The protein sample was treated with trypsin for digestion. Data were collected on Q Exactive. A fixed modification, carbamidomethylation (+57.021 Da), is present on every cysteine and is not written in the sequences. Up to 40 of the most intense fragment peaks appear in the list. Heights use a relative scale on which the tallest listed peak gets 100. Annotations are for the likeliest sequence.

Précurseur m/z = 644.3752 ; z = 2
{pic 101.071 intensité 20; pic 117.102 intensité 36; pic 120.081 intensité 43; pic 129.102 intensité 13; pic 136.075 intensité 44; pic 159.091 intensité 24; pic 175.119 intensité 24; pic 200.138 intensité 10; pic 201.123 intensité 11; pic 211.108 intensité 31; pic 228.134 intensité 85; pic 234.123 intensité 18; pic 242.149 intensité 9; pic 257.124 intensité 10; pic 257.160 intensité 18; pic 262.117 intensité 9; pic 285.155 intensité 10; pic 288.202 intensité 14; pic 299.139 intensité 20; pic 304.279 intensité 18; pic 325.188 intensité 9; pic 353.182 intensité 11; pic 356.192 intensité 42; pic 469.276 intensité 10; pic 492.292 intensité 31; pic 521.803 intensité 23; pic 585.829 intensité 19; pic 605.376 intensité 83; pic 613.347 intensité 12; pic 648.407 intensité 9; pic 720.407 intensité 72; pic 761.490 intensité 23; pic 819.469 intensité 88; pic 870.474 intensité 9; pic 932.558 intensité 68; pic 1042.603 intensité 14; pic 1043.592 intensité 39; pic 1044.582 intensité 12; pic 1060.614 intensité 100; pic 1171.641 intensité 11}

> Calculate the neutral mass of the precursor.
1286.736 Da, calculated as (m/z − 1.00728) × 2.

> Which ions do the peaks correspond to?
{"175.119": "y1 +R", "288.202": "y2 +L", "492.292": "y4 +GF", "605.376": "y5 +L", "720.407": "y6 +D", "819.469": "y7 +V", "932.558": "y8 +L", "1060.614": "y9 +Q", "228.134": "b2 +VQ", "356.192": "b3 +Q", "469.276": "b4 +L", "1042.603": "y9-H2O", "1043.592": "y9-NH3", "521.803": "y9-H2O^2+", "1171.641": "y10-NH3", "585.829": "y10-H2O^2+", "211.108": "b2-NH3", "200.138": "a2", "242.149": "internal QL", "257.124": "internal QQ", "101.071": "immonium Q", "120.081": "immonium F"}

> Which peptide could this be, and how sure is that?
VQQLVDLGFLR
Assignment confidence: 99%